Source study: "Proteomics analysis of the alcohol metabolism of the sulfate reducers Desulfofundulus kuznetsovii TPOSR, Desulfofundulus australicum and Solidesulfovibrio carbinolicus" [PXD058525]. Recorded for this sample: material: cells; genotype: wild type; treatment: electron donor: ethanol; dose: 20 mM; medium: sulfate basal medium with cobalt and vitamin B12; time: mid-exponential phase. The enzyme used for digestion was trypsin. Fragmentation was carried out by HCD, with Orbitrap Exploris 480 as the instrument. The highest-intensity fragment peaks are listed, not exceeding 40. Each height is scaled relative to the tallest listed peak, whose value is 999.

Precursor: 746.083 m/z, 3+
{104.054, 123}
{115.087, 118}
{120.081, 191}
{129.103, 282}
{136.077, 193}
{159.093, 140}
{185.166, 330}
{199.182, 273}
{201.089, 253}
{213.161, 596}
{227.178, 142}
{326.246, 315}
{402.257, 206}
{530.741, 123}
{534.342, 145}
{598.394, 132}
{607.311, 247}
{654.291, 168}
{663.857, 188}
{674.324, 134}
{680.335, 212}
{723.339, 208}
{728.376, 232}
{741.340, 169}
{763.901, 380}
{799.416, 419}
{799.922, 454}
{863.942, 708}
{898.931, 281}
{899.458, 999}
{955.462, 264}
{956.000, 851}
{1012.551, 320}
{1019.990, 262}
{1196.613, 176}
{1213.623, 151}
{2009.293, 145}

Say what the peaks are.
402.257	y3
1213.623	y10
607.311	y10^2
663.857	y11^2
728.376	y12^2
763.901	y13^2
799.416	y14^2
863.942	y15^2
899.458	y16^2
956.000	y17^2
1012.551	y18^2
213.161	b2
326.246	b3
185.166	a2
199.182	int(LI-CO)
201.089	int(AE)
227.178	int(LI)
799.922	y14^2 M+1

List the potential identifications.
VLILAEAAELPEEIDIDRAR [99%]

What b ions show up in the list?
b2 and b3.

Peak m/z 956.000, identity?
The peak at m/z 956.000 is y17^2: the last 17 residues (LAEAAELPEEIDIDRAR), charge 2+.

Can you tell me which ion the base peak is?
Peak at m/z 899.458, assigned y16^2: the last 16 residues (AEAAELPEEIDIDRAR), charge 2+.